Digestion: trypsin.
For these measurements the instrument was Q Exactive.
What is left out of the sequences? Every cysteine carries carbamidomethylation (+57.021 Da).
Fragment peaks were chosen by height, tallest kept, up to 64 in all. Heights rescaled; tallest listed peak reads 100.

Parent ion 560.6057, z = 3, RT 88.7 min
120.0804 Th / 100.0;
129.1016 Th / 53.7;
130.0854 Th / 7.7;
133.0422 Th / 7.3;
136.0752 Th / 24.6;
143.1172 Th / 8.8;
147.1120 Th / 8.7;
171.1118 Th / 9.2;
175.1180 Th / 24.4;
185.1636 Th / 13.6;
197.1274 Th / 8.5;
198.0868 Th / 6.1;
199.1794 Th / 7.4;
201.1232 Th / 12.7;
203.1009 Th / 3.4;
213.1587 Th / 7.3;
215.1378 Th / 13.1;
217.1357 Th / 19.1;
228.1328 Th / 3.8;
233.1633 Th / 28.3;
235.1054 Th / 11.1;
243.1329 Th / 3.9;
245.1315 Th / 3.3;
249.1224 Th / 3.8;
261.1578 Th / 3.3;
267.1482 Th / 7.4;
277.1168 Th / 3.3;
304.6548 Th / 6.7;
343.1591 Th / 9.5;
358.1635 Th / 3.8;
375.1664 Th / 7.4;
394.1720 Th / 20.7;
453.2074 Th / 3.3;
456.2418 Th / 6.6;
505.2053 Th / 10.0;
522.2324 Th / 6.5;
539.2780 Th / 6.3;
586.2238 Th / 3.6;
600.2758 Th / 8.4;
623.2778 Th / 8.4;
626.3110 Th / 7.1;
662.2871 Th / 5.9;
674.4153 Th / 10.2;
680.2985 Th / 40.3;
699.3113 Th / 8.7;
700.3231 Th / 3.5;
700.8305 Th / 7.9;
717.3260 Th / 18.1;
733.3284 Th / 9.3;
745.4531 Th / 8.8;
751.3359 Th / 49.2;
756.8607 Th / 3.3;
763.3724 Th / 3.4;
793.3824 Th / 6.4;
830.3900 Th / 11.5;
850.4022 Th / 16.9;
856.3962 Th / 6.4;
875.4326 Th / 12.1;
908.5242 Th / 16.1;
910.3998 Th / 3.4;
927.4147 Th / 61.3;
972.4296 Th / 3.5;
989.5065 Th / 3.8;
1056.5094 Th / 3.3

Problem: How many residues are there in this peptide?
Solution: Its length is 16 residues.

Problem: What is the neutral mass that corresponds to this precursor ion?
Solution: 1678.795 Da, which is the difference m/z − 1.00728 multiplied by 3.

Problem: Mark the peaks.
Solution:
129.1016,y1-H2O
130.0854,y1-NH3
133.0422,C(cam) immonium
143.1172,a2
147.1120,y1
171.1118,b2
228.1328,b3
343.1591,b4
375.1664,int(ITC)
394.1720,y3
456.2418,b5
505.2053,y4-NH3
522.2324,y4
539.2780,b6-H2O
623.2778,y5
662.2871,y6-H2O
680.2985,y6
699.3113,b7-H2O
717.3260,b7
733.3284,y7-H2O
751.3359,y7
850.4022,y8

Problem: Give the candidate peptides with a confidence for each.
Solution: IGGDITCLVAGTQCSK
P(correct): 99%
Not ruled out: none

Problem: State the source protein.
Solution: FixB (MEDL_53655, A0A8S3U590), residues 49 to 64 (other genes whose proteins hold it: 1).

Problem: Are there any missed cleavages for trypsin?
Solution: It has none.